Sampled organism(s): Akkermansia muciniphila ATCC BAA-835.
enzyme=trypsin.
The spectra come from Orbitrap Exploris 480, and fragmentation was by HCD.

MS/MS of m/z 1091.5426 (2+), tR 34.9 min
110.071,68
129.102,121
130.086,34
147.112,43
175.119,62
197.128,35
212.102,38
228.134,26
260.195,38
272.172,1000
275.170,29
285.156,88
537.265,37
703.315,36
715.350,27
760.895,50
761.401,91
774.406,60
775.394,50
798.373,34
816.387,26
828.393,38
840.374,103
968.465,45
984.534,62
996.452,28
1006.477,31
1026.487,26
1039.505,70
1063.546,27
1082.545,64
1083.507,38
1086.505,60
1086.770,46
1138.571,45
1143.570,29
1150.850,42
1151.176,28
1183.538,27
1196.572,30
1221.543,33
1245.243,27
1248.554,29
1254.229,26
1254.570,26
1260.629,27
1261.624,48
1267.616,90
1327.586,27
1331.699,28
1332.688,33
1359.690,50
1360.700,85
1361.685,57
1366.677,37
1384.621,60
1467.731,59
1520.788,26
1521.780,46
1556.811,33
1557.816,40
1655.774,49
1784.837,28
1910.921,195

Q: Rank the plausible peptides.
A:
#1 GINLEGMTVEVAKHMNADPR, probability 0.99

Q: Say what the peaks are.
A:
110.071 Imm-H
175.119 y1
228.134 internal IN
272.172 y2
285.156 b3
703.315 y6
715.350 b7
798.373 b8-18
816.387 b8
828.393 y15^2
840.374 y7
968.465 y8
1006.477 y18^2
1026.487 b10-18
1039.505 y9
1082.545 parent-18^2
1138.571 y10
1143.570 b11
1267.616 y11
1366.677 y12
1467.731 y13
1655.774 y15
1784.837 y16
1910.921 b18